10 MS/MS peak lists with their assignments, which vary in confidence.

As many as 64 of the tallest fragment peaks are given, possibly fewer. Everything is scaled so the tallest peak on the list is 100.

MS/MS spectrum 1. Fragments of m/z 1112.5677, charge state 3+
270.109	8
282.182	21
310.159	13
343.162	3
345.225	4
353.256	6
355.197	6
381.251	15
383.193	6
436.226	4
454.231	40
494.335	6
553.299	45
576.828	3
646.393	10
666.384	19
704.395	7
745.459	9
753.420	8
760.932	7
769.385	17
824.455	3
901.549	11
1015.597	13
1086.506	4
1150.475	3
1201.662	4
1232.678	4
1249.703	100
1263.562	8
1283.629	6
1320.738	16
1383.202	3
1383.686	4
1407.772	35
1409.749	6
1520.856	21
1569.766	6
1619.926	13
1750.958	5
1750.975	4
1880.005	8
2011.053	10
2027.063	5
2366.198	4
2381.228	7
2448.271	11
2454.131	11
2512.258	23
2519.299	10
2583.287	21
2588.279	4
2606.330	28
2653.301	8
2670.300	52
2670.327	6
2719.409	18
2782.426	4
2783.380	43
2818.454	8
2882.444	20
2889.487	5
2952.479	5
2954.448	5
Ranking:
1) GDPLAVLSAMK[+226.0776]M[+15.9949]EMVISAPHNGVVSTLAVR, 0.45
2) GDPLAVLSAM[+15.9949]K[+226.0776]MEMVISAPHNGVVSTLAVR, 0.40
Explained peaks for the first candidate: 345.225: y3 | 646.393: y6 | 745.459: y7 | 901.549: y9 | 1015.597: y10 | 576.828: y11++ | 1249.703: y12 | 1320.738: y13 | 1407.772: y14 | 704.395: y14++ | 1520.856: y15 | 760.932: y15++ | 1619.926: y16 | 1750.958: y17 | 1880.005: y18 | 2027.063: y19 | 2381.228: y20 | 2512.258: y21 | 2583.287: y22 | 2670.327: y23 | 270.109: b3 | 383.193: b4 | 454.231: b5 | 553.299: b6 | 666.384: b7 | 753.420: b8 | 824.455: b9 | 1232.678: y12-NH3 | 2448.271: y21-CH4SO | 2519.299: y22-CH4SO | 1283.629: y22-NH3++ | 2606.330: y23-CH4SO | 2653.301: y23-NH3 | 2719.409: y24-CH4SO | 1383.202: y24-H2O++ | 1383.686: y24-NH3++ | 436.226: b5-H2O | 355.197: a4 | 282.182: internal-PLA | 381.251: internal-PLAV | 494.335: internal-PLAVL

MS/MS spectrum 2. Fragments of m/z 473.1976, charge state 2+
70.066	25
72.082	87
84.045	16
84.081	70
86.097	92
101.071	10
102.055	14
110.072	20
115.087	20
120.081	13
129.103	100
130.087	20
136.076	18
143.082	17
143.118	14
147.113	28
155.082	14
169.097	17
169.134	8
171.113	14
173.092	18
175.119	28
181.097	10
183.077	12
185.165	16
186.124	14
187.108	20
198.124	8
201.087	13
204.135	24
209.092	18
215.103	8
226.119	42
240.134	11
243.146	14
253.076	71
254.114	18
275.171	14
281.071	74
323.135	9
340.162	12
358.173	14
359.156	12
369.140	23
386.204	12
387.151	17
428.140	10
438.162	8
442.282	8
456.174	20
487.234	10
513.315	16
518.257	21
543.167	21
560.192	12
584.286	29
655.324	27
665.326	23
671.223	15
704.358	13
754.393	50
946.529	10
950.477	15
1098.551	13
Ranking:
1) C[+39.9949]HFDQAGK, 0.75
2) anything else, 0.25
Explained peaks: 147.113: y1 | 204.135: y2 | 275.171: y3 | 518.257: y5 | 665.326: y6 | 281.071: b2 | 428.140: b3 | 543.167: b4 | 671.223: b5 | 129.103: y1-H2O | 130.087: y1-NH3 | 186.124: y2-H2O | 187.108: y2-NH3 | 386.204: y4-NH3 | 253.076: a2 | 84.045: imm Q-NH3 | 84.081: imm K-NH3 | 101.071: imm Q | 110.072: imm H | 120.081: imm F

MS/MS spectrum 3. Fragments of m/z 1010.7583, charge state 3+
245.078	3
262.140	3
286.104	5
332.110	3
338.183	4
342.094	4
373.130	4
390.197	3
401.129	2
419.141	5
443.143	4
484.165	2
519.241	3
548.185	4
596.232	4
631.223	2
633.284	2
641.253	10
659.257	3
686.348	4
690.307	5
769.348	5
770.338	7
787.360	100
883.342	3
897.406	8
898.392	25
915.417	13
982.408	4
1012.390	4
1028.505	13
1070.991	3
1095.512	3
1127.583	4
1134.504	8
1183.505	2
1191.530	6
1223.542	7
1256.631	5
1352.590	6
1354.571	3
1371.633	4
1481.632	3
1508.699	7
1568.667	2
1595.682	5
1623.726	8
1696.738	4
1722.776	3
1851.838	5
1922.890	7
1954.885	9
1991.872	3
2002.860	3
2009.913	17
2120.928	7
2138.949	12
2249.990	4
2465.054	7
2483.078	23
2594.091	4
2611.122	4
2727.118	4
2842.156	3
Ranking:
1) [+27.9949]-STSDETNEESAEVDHDEVIQPGNEQDK, 0.55
2) STS[+27.9949]DETNEESAEVDHDEVIQPGNEQDK, 0.15
3) S[+27.9949]TSDETNEESAEVDHDEVIQPGNEQDK, 0.10
4) ST[+27.9949]SDETNEESAEVDHDEVIQPGNEQDK, 0.05
Explained peaks for the first candidate: 262.140: y2 | 390.197: y3 | 519.241: y4 | 633.284: y5 | 690.307: y6 | 787.360: y7 | 915.417: y8 | 1028.505: y9 | 1127.583: y10 | 1371.633: y12 | 1508.699: y13 | 1623.726: y14 | 1722.776: y15 | 1851.838: y16 | 1922.890: y17 | 2009.913: y18 | 2138.949: y19 | 1134.504: y20++ | 1191.530: y21++ | 2483.078: y22 | 419.141: b4 | 548.185: b5 | 769.348: y7-H2O | 770.338: y7-NH3 | 897.406: y8-H2O | 898.392: y8-NH3 | 1991.872: y18-H2O | 2120.928: y19-H2O | 2249.990: y20-H2O | 2465.054: y22-H2O | 2594.091: y23-H2O | 286.104: b3-H2O | 401.129: b4-H2O | 631.223: b6-H2O | 245.078: internal-DE | 332.110: internal-SDE | 641.253: internal-PGNEQD

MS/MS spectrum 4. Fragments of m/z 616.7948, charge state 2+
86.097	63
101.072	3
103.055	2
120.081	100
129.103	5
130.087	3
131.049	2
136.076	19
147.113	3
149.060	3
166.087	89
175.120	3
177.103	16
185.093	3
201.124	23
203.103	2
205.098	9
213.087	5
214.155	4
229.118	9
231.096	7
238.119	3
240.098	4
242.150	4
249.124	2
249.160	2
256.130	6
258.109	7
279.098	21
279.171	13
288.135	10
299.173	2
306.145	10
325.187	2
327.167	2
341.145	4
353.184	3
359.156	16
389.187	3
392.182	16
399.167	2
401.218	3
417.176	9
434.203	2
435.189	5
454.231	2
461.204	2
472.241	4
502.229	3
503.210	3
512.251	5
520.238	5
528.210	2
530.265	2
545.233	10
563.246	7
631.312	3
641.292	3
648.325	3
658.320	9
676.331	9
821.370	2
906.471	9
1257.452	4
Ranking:
1) GFTEQIYDIF, 0.99
Share of listed intensity explained: 84%; Bonds covered: 7 of 9
Explained peaks: 166.087: y1 | 279.171: y2 | 205.098: b2 | 306.145: b3 | 435.189: b4 | 563.246: b5 | 676.331: b6 | 288.135: b3-H2O | 417.176: b4-H2O | 545.233: b5-H2O | 658.320: b6-H2O | 177.103: a2 | 201.124: internal-DI-CO | 203.103: internal-TE-CO | 213.087: internal-TE-H2O | 214.155: internal-QI-CO | 229.118: internal-DI | 231.096: internal-TE | 240.098: internal-EQ-H2O | 242.150: internal-QI | 249.124: internal-FT | 258.109: internal-EQ | 279.098: internal-YD | 341.145: internal-TEQ-H2O | 359.156: internal-TEQ | 392.182: internal-IYD | 472.241: internal-TEQI | 520.238: internal-QIYD | 86.097: imm L/I | 101.072: imm Q | 120.081: imm F | 136.076: imm Y

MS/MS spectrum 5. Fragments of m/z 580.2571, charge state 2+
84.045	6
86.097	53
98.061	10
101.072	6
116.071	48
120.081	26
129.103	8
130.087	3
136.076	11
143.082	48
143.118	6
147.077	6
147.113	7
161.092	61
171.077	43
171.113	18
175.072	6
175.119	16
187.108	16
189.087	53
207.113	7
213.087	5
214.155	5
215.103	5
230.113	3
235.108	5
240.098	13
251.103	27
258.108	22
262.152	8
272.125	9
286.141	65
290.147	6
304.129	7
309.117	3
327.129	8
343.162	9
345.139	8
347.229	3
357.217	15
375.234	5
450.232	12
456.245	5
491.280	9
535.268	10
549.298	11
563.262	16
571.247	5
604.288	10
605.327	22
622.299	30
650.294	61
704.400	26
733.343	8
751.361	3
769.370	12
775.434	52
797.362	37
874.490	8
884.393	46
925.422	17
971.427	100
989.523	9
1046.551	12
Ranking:
1) STSSFS[+27.9949]C[+57.0215]LSR, 0.60
2) STSS[+27.9949]FSC[+57.0215]LSR, 0.15
3) STSSFSC[+57.0215]LS[+27.9949]R, 0.10
4) anything else, 0.15
Explained peaks for the first candidate: 175.119: y1 | 262.152: y2 | 375.234: y3 | 535.268: y4 | 650.294: y5 | 797.362: y6 | 884.393: y7 | 971.427: y8 | 189.087: b2 | 171.077: b2-H2O | 258.108: b3-H2O | 345.139: b4-H2O | 161.092: a2 | 571.247: precursor-H2O++ | 147.077: internal-SS-CO | 175.072: internal-SS | 207.113: internal-SF-CO | 235.108: internal-SF | 86.097: imm L/I | 120.081: imm F

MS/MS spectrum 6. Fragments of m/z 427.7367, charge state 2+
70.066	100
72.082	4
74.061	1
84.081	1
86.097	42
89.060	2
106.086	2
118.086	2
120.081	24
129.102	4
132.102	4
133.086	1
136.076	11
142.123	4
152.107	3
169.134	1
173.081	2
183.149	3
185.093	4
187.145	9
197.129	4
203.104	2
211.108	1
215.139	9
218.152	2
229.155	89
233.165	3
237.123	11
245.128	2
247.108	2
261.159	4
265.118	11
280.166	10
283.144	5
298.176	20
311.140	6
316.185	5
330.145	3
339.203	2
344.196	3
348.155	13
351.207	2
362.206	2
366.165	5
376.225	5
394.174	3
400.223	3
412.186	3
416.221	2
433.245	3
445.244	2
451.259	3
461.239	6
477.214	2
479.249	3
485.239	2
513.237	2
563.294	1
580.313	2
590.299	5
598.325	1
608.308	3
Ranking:
1) LTTYFPL, 0.95
Share of listed intensity explained: 83%; Bonds covered: 5 of 6
Explained peaks: 132.102: y1 | 229.155: y2 | 376.225: y3 | 215.139: b2 | 316.185: b3 | 479.249: b4 | 197.129: b2-H2O | 298.176: b3-H2O | 461.239: b4-H2O | 608.308: b5-H2O | 187.145: a2 | 185.093: internal-TT-H2O | 203.104: internal-TT | 237.123: internal-TY-CO | 245.128: internal-FP | 247.108: internal-TY-H2O | 265.118: internal-TY | 283.144: internal-YF-CO | 311.140: internal-YF | 348.155: internal-TTY-H2O | 366.165: internal-TTY | 394.174: internal-TYF-H2O | 412.186: internal-TYF | 513.237: internal-TTYF | 70.066: imm P | 74.061: imm T | 86.097: imm L/I | 120.081: imm F | 136.076: imm Y

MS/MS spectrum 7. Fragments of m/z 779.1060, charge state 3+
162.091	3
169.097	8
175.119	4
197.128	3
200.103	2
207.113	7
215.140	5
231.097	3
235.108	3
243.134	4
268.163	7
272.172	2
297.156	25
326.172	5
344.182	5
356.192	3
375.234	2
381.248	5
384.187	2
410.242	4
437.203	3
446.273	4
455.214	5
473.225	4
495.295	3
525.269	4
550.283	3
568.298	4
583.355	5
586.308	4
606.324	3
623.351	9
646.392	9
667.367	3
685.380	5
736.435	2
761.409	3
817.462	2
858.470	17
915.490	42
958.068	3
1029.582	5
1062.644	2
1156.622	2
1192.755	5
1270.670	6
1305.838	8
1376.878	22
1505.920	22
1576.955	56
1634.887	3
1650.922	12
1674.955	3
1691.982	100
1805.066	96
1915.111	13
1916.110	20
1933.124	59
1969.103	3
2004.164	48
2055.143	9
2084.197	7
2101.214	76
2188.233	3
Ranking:
1) ELTELVPGILNQLGPDSLASLR, 0.90
Share of listed intensity explained: 18%; Bonds covered: 14 of 21
Explained peaks: 175.119: y1 | 375.234: y3 | 446.273: y4 | 646.392: y6 | 761.409: y7 | 858.470: y8 | 915.490: y9 | 1156.622: y11 | 1270.670: y12 | 1650.922: y16 | 243.134: b2 | 344.182: b3 | 473.225: b4 | 586.308: b5 | 685.380: b6 | 2188.233: y21-H2O | 326.172: b3-H2O | 455.214: b4-H2O | 568.298: b5-H2O | 667.367: b6-H2O | 215.140: a2

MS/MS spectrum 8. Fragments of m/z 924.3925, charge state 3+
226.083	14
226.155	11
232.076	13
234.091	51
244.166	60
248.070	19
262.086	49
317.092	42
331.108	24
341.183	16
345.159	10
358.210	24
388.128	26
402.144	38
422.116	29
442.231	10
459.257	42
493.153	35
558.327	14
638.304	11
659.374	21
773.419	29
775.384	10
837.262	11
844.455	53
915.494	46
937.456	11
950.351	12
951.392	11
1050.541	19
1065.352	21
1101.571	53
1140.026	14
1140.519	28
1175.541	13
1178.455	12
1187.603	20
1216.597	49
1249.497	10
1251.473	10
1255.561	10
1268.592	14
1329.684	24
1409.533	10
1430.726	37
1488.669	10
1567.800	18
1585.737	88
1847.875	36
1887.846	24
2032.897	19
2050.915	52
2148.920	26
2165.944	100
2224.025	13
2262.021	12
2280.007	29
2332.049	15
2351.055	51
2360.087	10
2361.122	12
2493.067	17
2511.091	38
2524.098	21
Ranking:
1) SC[+71.0371]C[+57.0215]AIDYC[+57.0215]C[+57.0215]HTLDWAANTVTNPK, 0.75
2) anything else, 0.25
Explained peaks: 244.166: y2 | 358.210: y3 | 459.257: y4 | 558.327: y5 | 659.374: y6 | 773.419: y7 | 844.455: y8 | 915.494: y9 | 1101.571: y10 | 1216.597: y11 | 1329.684: y12 | 1430.726: y13 | 1567.800: y14 | 1887.846: y16 | 2050.915: y17 | 2165.944: y18 | 1140.026: y19++ | 1175.541: y20++ | 1255.561: y21++ | 262.086: b2 | 422.116: b3 | 493.153: b4 | 226.155: y2-H2O | 341.183: y3-NH3 | 442.231: y4-NH3 | 775.384: y14-H2O++ | 2032.897: y17-H2O | 2148.920: y18-NH3 | 2262.021: y19-NH3 | 2332.049: y20-H2O | 2493.067: y21-NH3 | 234.091: a2 | 232.076: internal-C[+57.0215]A | 345.159: internal-C[+57.0215]AI | 1140.519: y19++ 13C

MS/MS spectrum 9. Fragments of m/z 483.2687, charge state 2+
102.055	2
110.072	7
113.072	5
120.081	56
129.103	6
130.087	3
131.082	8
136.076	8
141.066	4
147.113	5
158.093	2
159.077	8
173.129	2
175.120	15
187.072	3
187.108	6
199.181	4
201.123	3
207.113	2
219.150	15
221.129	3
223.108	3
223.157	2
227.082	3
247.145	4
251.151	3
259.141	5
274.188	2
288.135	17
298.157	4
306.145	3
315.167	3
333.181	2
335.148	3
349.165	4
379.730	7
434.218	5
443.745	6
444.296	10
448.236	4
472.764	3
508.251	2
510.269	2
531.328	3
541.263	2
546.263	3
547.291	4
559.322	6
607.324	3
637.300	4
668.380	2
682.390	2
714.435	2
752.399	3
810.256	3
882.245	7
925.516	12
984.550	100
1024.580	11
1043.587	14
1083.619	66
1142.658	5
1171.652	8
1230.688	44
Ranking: no confident match

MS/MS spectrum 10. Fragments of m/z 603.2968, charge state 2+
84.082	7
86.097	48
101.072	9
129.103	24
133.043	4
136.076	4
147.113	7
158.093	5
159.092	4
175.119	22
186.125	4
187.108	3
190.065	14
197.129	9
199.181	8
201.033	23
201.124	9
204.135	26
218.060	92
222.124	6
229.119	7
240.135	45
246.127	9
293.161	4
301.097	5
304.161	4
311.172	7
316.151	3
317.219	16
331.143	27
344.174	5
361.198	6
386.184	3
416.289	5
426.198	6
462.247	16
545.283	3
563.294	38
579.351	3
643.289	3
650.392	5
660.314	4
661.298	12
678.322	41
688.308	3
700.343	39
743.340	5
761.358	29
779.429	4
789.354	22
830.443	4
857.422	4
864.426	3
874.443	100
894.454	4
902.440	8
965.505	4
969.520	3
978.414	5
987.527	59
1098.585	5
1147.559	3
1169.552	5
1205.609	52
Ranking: unknown

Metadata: The sample was sourced from Sordaria macrospora. Enzymatic digestion was performed using trypsin. Spectra from Q Exactive HF. Peaks come from MaxQuant's processed lists, in which most multiply charged fragments are given as 1+.